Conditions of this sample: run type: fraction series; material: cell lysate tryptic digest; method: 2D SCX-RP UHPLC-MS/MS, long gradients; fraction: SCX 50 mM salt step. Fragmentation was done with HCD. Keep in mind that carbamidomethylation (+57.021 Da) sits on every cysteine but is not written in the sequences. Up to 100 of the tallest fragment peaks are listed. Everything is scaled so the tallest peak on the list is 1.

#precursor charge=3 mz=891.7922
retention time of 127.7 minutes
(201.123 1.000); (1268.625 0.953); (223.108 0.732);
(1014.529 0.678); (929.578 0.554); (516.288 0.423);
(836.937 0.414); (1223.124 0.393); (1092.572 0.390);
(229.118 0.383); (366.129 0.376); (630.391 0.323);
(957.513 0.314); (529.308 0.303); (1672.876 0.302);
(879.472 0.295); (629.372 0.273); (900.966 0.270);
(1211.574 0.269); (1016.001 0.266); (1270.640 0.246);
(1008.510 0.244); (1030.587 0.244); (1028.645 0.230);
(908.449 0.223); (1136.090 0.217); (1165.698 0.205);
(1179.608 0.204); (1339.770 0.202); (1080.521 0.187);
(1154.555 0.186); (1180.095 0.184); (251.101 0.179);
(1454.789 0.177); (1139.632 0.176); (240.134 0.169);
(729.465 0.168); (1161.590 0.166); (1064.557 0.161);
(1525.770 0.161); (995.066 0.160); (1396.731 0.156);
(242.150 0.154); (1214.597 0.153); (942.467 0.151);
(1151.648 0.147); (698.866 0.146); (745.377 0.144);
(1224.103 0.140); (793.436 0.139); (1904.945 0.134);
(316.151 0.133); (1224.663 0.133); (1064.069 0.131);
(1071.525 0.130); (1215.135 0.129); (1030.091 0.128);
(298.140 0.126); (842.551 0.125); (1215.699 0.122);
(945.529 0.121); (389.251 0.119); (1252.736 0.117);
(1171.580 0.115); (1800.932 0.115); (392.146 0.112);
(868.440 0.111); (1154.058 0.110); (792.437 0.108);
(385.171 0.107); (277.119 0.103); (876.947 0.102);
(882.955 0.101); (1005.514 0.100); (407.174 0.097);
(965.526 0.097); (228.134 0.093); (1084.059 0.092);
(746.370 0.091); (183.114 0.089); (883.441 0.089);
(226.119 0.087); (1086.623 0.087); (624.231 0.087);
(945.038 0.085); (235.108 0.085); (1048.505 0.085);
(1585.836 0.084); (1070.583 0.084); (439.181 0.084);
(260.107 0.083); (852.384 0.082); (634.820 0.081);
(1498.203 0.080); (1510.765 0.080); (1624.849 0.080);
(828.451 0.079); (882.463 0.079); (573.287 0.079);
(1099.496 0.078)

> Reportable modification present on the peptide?
None to report.

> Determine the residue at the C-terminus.
Arginine, written R.

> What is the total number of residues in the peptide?
25 residues.

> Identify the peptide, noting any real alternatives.
DISSSGVNLQSMDSSHVSLVQLTLR
Probability correct: 99%

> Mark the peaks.
201.123 → a2
228.134 → NL internal
229.118 → b2
242.150 → LQ internal
298.140 → b3-H2O
316.151 → b3
385.171 → b4-H2O
389.251 → y3
630.391 → y5
729.465 → y6
836.937 → y15^2+
842.551 → y7
900.966 → y16^2+
929.578 → y8
957.513 → y17^2+
1005.514 → y18-H2O^2+
1014.529 → y18^2+
1028.645 → y9
1064.069 → y19^2+
1084.059 → y20-NH3^2+
1092.572 → y20^2+
1136.090 → y21^2+
1165.698 → y10
1179.608 → y22^2+
1214.597 → y23-NH3^2+
1223.124 → y23^2+
1252.736 → y11
1339.770 → y12
1454.789 → y13
1585.836 → y14
1672.876 → y15
1800.932 → y16

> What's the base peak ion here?
Peak at m/z 201.123, assigned a2: the first 2 residues (DI), charge 1+, minus CO.

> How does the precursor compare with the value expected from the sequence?
The m/z calculates to 891.7886, so the error is +4.0 ppm.

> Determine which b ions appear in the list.
b2 and b3.

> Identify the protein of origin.
Proliferating cell nuclear antigen (PCNA, P12004), residues 29 to 53.